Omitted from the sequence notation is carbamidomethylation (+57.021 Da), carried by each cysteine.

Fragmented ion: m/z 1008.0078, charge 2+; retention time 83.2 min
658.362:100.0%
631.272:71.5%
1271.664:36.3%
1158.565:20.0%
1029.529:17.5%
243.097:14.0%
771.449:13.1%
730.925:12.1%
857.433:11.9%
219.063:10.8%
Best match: (ac)-AELQM(ox)LLEEEIPSGK(gg)R (fairly confident, 90%)
Elemental formula: C85H143N23O31S
Theoretical neutral mass: 2014.0041 Da
Error: -1.5 ppm
Intensity explained: 93%
Source protein: Abl interactor 1 (Abi1, Q8CBW3)
Location: 2-17
Species: Mus musculus
Stretches of unproven order: A1-E2, L3-M5, P12-R16
Peak identities:
658.362 → y5+
771.449 → y6+
1029.529 → y8+
1158.565 → y9+
1271.664 → y10+
243.097 → b2+
631.272 → b5+
857.433 → b7+

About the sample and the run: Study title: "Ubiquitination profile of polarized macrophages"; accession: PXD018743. Source species: Mus musculus. Recorded for this sample: material: macrophages; treatment: lipopolysaccharide; extract: K-ε-GG ubiquitin remnant peptide enrichment. Proteolytic enzyme: trypsin. Spectra from Q Exactive, fragmentation method HCD.